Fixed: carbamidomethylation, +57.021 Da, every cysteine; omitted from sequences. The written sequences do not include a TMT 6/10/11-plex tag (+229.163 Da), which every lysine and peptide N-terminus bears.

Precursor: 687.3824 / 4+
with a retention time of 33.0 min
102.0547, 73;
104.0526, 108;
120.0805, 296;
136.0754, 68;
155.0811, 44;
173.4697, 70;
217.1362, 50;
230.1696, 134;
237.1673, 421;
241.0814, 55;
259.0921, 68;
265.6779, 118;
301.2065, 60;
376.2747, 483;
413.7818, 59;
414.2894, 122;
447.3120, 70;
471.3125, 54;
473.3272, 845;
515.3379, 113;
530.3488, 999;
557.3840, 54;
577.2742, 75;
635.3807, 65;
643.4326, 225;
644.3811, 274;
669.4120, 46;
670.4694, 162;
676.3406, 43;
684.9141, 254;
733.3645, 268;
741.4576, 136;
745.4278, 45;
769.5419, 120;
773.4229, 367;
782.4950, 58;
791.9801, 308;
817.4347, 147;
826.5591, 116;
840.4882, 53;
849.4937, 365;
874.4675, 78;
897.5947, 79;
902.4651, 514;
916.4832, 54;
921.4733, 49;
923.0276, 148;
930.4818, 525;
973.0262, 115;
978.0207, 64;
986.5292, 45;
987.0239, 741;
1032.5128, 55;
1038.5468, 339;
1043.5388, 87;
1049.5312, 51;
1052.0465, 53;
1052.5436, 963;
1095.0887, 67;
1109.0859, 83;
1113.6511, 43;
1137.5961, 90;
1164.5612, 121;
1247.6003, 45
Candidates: {"ALTEEEFDTLVRPELMIGPK": "99%"}
Modifications: only the fixed ones
Intensity explained: 82%
Cleavages seen: 18 of 19
From protein: fumarate hydratase (CTHT_0012530, G0S168)
Position in protein: 521-540
Species: Chaetomium thermophilum
Neutral mass: 2745.500 Da
Order not shown by the fragments: P13-E14
Assigned peaks:
376.2747: y1
473.3272: y2
237.1673: y2++
530.3488: y3
265.6779: y3++
643.4326: y4
1113.6511: y8
635.3807: y9++
684.9141: y10++
741.4576: y11++
791.9801: y12++
849.4937: y13++
923.0276: y14++
301.2065: b1
414.2894: b2
515.3379: b3
644.3811: b4
773.4229: b5
902.4651: b6
1049.5312: b7
1164.5612: b8
817.4347: b12++
930.4818: b14++
987.0239: b15++
1052.5436: b16++
1109.0859: b17++
1137.5961: b18++
840.4882: y13-H2O++
1247.6003: b9-H2O
921.4733: b14-H2O++
978.0207: b15-H2O++
1043.5388: b16-H2O++
745.4278: a5
874.4675: a6
155.0811: internal GP
241.0814: internal EE-H2O
259.0921: internal EE
102.0547: imm(E)
104.0526: imm(M)
120.0805: imm(F)
230.1696: tag ion

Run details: Organism(s): Thermochaetoides thermophila. The sample: strain: CGMCC 3.17990; material: mycelium; medium: CCM medium; time: 3 days growth; temperature: 30, 50 and 55 °C mixed in one TMT set; fraction: 1. Proteins were cut into peptides with trypsin. Setup: Q Exactive Plus, HCD.